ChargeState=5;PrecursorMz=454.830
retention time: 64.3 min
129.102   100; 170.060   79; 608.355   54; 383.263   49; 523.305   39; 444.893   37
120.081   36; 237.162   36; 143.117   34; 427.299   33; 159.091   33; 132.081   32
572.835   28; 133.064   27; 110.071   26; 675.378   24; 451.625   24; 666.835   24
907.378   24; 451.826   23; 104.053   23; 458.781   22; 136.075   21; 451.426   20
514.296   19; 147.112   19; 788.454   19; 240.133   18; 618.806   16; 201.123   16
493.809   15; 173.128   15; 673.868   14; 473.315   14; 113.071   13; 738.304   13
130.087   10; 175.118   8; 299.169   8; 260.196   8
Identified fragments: 104.053 = imm M; 110.071 = imm H; 129.102 = y(1)-H2O; 130.087 = y(1)-NH3; 147.112 = y(1); 159.091 = imm W; 237.162 = y(4)^2+; 451.426 = p-NH3^5+; 451.625 = p-NH3^5+ isotope; 451.826 = p-NH3^5+ 2nd isotope; 458.781 = y(8)^2+; 473.315 = y(4); 514.296 = y(9)-H2O^2+; 523.305 = y(9)^2+; 572.835 = y(10)^2+; 608.355 = y(11)^2+; 673.868 = y(12)^2+; 675.378 = y(6); 788.454 = y(7)
Candidate: WLHN(deam)EDQMAVEKLSDGIRK
Probability correct: 65%
Other possibilities: WLHNEDQ(deam)MAVEKLSDGIRK, 30%
The doubt is over which residue is modified.
Source protein: Transaldolase (TALDO1, P37837) | Residues: 296-314 | Taxon: Homo sapiens

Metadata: Sample origin: Homo sapiens. Proteolysis was carried out with trypsin. The technique used to fragment the peptides was HCD.